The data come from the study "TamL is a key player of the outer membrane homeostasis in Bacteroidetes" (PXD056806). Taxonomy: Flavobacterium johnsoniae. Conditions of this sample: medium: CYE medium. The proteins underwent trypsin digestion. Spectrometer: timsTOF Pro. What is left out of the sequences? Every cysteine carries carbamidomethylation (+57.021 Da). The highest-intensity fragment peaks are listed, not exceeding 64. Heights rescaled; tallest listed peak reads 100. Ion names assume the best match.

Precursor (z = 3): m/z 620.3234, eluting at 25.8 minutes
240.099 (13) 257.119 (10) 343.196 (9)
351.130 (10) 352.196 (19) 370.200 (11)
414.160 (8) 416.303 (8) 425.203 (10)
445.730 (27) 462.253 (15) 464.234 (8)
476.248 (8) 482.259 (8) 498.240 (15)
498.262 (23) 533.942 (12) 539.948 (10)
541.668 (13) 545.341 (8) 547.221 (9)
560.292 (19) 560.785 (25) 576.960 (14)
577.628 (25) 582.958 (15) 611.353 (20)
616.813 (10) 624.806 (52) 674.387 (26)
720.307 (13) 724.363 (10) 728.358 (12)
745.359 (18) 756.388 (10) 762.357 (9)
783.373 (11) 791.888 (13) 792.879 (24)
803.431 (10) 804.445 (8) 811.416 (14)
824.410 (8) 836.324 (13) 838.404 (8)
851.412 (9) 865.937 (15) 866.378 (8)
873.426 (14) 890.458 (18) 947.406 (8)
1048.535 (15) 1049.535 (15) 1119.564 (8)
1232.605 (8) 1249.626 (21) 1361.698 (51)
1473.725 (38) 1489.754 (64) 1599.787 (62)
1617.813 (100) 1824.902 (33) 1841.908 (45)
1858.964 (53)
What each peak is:
y3: 416.303
y4: 545.341
y5: 674.387
y6: 803.431
y7: 890.458
y7++: 445.730
y9: 1048.535
y10: 1119.564
y10++: 560.292
y11++: 624.806
y12: 1361.698
y13: 1489.754
y14: 1617.813
y15++: 873.426
b4: 498.262
b5: 611.353
y14-H2O: 1599.787
b3-H2O: 352.196
b8-NH3: 851.412
parent: 1858.964
y9 isotope: 1049.535
Assignment: LQQQIEAGTSEEEIRK [0.99]
Molecular formula: C77H131N23O30 | Calculated mass: 1857.9432 Da | Matched intensity: 51% | Backbone bonds with an ion: 12 of 15 | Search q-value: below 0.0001 | From protein: DUF1343 domain-containing protein (BKM63_23285, A0A1J7CDY7) | Organism: Flavobacterium johnsoniae | Residues the ladder does not order: G8-T9, I14-K16